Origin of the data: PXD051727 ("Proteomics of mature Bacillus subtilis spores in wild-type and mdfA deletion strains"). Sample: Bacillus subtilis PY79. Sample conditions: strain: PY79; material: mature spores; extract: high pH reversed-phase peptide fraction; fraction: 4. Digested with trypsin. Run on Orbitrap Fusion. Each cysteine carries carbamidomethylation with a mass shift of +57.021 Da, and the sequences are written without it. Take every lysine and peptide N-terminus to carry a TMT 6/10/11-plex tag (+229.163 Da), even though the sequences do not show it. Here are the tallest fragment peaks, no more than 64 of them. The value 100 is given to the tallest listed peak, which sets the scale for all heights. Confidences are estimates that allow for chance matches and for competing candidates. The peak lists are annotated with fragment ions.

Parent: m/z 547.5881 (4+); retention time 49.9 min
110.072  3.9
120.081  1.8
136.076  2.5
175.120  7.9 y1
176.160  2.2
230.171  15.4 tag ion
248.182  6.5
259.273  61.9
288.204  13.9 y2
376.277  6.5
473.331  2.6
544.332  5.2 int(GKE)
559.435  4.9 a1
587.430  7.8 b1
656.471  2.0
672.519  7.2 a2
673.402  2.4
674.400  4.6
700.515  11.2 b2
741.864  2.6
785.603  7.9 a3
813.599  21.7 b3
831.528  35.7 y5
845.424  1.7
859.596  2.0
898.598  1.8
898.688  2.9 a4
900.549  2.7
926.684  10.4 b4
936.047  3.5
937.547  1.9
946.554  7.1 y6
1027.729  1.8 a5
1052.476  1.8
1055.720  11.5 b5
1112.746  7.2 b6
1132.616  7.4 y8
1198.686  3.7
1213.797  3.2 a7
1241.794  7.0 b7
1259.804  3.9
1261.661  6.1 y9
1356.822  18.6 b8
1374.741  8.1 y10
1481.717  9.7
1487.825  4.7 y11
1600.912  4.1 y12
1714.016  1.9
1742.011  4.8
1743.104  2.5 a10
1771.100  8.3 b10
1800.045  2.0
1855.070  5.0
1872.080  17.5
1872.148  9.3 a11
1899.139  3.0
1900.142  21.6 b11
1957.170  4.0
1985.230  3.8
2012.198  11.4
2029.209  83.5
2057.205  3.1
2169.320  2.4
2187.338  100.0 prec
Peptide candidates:
- KLLIEGEN[+0.9840]GKEIR 99%
Modified residues: deamidation on N8
Elemental formula: C89[13C]12H174N21[15N]3O28
Theoretical neutral mass: 2186.3243 Da
Bond coverage: 11 of 12
Protein: Dihydrolipoyl dehydrogenase (acoL, O34324)
Position in protein: 119-131
Precursor neutral mass: 2186.323 Da